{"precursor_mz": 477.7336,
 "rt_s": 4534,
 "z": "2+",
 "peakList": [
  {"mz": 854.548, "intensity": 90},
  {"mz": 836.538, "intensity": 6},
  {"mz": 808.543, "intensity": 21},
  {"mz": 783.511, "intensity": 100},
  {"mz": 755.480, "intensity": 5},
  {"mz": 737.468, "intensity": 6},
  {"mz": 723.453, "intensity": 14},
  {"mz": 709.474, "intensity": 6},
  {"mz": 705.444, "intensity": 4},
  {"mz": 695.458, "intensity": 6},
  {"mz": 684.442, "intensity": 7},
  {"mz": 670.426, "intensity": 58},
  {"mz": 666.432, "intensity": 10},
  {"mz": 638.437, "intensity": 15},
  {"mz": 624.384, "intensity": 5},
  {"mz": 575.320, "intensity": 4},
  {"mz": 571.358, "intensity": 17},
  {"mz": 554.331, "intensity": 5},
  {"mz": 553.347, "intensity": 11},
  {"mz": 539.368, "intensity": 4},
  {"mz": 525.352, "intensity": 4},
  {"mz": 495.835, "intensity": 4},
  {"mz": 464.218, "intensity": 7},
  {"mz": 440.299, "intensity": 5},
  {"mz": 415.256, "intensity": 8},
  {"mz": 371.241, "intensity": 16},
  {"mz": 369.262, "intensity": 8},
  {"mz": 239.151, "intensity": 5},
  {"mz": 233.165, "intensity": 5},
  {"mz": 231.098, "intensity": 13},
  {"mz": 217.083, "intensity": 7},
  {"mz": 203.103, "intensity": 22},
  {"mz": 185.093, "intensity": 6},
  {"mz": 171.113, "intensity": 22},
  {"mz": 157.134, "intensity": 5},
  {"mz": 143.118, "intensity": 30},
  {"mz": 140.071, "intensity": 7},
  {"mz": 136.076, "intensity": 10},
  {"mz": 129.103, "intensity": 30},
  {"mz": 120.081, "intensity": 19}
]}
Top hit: TEFLGKEM, probability 85%
Modified residues: none
Theoretical neutral mass: 953.4528 Da
Intensity explained: 10%
Bond coverage: 2 of 7
Protein match: Calcipressin-1 (RCAN1, P53805)
Position in protein: 129-136
Organism: Homo sapiens
Neutral mass: 953.453 Da
Peak labels: 120.081 (imm(F)), 203.103 (a2), 231.098 (b2), 464.218 (y4)
Another precursor seems to contribute: VAIVRPSIV (2+, m/z 477.31): 171.113 (b2), 415.256 (y4), 539.368 (b5), 571.358 (y5), 670.426 (y6), 723.453 (b7), 783.511 (y7), 836.538 (b8), 854.548 (y8)

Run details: The origin of the sample is Homo sapiens. The sample: material: lung tumor tissue; clinical group: non-small cell lung carcinoma; extract: MHC class I immunoprecipitation (W6/32), eluted peptides. No protease was added before measurement. Instrument of acquisition: orbitrap.